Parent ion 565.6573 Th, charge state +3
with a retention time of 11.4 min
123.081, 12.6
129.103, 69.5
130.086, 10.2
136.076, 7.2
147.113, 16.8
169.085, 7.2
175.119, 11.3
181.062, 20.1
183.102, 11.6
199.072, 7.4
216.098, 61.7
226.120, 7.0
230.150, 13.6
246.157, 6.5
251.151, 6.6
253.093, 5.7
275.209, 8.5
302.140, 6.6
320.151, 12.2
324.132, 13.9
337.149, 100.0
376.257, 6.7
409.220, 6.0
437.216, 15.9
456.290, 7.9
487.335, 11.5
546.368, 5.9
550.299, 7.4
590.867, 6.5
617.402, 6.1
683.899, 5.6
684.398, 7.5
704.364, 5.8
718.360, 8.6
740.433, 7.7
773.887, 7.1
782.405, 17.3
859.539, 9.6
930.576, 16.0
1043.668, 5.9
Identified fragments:
ion	m/z
y1-H2O	129.103
y1-NH3	130.086
y1	147.113
b2-NH3	199.072
b2	216.098
y2	275.209
ADH internal	324.132
y3	376.257
IADH internal	437.216
y5	546.368
y11++	590.867
y6	617.402
y13++	683.899
y13++ isotope	684.398
y14++	740.433
y8	859.539
y9	930.576
y10	1043.668
Matches:
  SQIADHLAGK[Carbamidomethyl]AGITKK (75%)

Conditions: Sample from Nitrospira moscoviensis. The peptides result from digestion with trypsin. The data come from Q Exactive.